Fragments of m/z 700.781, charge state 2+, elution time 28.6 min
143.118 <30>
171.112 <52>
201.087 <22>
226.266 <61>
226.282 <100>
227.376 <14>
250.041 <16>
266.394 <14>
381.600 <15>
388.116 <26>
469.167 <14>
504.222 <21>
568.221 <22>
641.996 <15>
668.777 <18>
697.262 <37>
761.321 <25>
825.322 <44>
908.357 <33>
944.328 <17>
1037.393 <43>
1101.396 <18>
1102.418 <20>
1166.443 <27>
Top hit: VAEEM[Oxidation]QEDM[Oxidation]MR (about even) / VAEEM[Oxidation]QEDMM[Oxidation]R (about even)
Protein match: Uncharacterized protein (CHLRE_11g468050v5, A0A2K3D836)
Position in protein: 155-165
Peak assignments for the first candidate: 171.112: b2 | 825.322: y6 | 1037.393: y8-64 | 697.262: y5 | 908.357: y7-64 | 143.118: a2 | 1166.443: y9-64 | 761.321: y6-64 | 568.221: y4 | 504.222: y4-64 | 1101.396: y8 | 668.777: precursor-64(2+)

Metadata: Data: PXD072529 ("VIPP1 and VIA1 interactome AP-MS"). The study covers Synechocystis sp. PCC 6803 and Chlamydomonas reinhardtii. The sample: extract: co-immunoprecipitation eluate, in-gel trypsin digest. The proteins were cleaved with trypsin. Fragmented using HCD.